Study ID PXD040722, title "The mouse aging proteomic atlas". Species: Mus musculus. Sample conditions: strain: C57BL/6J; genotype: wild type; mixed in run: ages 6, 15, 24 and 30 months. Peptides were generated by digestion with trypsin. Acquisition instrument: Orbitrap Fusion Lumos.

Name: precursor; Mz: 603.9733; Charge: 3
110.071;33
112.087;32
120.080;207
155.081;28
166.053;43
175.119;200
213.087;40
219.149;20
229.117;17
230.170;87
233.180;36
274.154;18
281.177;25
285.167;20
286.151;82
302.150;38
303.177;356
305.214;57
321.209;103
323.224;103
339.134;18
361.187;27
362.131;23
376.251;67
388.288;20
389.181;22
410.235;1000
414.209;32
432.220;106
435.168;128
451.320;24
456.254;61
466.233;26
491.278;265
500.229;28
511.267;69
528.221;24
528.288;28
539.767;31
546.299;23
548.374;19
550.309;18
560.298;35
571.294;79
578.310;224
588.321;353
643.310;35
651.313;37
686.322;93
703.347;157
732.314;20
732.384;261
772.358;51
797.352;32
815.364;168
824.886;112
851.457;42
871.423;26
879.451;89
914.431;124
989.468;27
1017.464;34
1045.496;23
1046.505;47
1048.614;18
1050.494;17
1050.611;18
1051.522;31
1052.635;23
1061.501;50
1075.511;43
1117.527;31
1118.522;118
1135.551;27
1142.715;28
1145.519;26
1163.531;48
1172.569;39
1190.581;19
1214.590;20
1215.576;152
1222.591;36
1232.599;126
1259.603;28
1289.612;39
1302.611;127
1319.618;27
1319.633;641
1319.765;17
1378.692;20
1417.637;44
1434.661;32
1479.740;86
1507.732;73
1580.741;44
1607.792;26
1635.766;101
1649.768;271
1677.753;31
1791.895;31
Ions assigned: 112.087: immonium R-NH3, 120.080: immonium F, 155.081: int. PG, 175.119: y1, 229.117: int. VE, 285.167: y2-H2O, 286.151: y2-NH3, 302.150: int. PGF, 303.177: y2, 305.214: intact tag, 376.251: b1, 389.181: int. SPGF, 414.209: y3-H2O, 432.220: y3, 466.233: y7++, 491.278: b2, 539.767: y8++, 560.298: b3-H2O, 571.294: y4-NH3, 578.310: b3, 588.321: y4, 651.313: y11-H2O++, 686.322: y5-NH3, 703.347: y5, 732.384: b5, 815.364: y6-NH3, 851.457: a6, 879.451: b6, 914.431: y7-NH3, 1061.501: y8-NH3, 1117.527: y9-H2O, 1118.522: y9-NH3, 1135.551: y9, 1214.590: y10-H2O, 1215.576: y10-NH3, 1222.591: b9, 1232.599: y10, 1302.611: y11-NH3, 1319.633: y11, 1378.692: b10, 1417.637: y12-NH3, 1434.661: y12, 1479.740: a11, 1507.732: b11
Likeliest peptide: (+304.21)-ADSPGFVEDREQR - 99%
Mods: a TMTpro tag on the N-terminus | Calculated monoisotopic mass: 1808.8978 Da | Precursor mass error: +0.2 ppm | Intensity explained: 59% | Bond coverage: 11 of 12 | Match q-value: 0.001 | Order not shown by the fragments: V7-E8